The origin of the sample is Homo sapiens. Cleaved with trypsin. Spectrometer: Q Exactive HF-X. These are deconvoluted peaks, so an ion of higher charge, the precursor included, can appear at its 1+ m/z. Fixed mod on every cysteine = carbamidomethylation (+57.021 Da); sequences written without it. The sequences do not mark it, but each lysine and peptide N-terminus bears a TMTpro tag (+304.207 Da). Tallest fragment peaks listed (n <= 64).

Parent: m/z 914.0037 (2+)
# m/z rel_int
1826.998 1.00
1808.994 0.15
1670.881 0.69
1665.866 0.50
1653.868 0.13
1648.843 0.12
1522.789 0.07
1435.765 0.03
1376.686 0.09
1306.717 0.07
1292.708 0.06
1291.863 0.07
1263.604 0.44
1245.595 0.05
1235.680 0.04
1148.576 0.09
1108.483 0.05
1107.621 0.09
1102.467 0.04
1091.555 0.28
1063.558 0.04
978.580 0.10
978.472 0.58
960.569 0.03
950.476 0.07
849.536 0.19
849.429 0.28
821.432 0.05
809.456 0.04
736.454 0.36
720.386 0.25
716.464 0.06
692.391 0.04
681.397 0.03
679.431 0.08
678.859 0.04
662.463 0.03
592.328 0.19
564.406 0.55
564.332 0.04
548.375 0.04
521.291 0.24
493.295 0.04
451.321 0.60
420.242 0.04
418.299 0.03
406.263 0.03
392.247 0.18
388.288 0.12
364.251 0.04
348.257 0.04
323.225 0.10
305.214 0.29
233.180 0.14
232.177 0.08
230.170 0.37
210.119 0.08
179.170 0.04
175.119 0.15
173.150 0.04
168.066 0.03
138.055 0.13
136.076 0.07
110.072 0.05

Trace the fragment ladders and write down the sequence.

Neutral precursor mass: 1825.993 Da, from m/z 914.0037 at charge 2+.

y series from the C-terminal end, starting value H2O + H+ (19.018):
y1 451.321: +432.303 = K(+304.21)
y2 564.406: +113.085 = L/I
y3 679.431: +115.025 = D
y4 736.454: +57.023 = G
y5 849.536: +113.082 = L/I
y6 978.580: +129.044 = E
y7 1107.621: +129.041 = E
y8 1235.680: +128.059 = Q
y9 1306.717: +71.037 = A
y10 1435.765: +129.048 = E
MH+ minus the last y ion: 391.24 = S with the terminal +304.21

Reading from the N-terminal end, the b series starts at a proton (1.007):
b1 392.247: +391.240 = S with the terminal +304.21
b2 521.291: +129.044 = E
b3 592.328: +71.037 = A
b4 720.386: +128.058 = Q
b5 849.429: +129.043 = E
b6 978.472: +129.043 = E
b7 1091.555: +113.083 = L/I
b8 1148.576: +57.021 = G
b9 1263.604: +115.028 = D
b10 1376.686: +113.082 = L/I
How far from the last b ion to MH+ minus water? 432.30 = K(+304.21)

The matched sequence, SEAQEEIGDLK, has a theoretical mass of 1825.992 Da. The mass differences alone cannot distinguish L from I.

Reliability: 0.99
Annotation: 451.321 is y1; 564.406 is y2; 679.431 is y3; 736.454 is y4; 849.536 is y5; 978.580 is y6; 1107.621 is y7; 1235.680 is y8; 1306.717 is y9; 1435.765 is y10; 392.247 is b1; 521.291 is b2; 592.328 is b3; 720.386 is b4; 849.429 is b5; 978.472 is b6; 1091.555 is b7; 1148.576 is b8; 1263.604 is b9; 1376.686 is b10; 960.569 is y6-H2O; 1245.595 is b9-H2O; 364.251 is a1; 493.295 is a2; 564.332 is a3; 692.391 is a4; 821.432 is a5; 950.476 is a6; 1063.558 is a7; 1826.998 is precursor; 305.214 is tag ion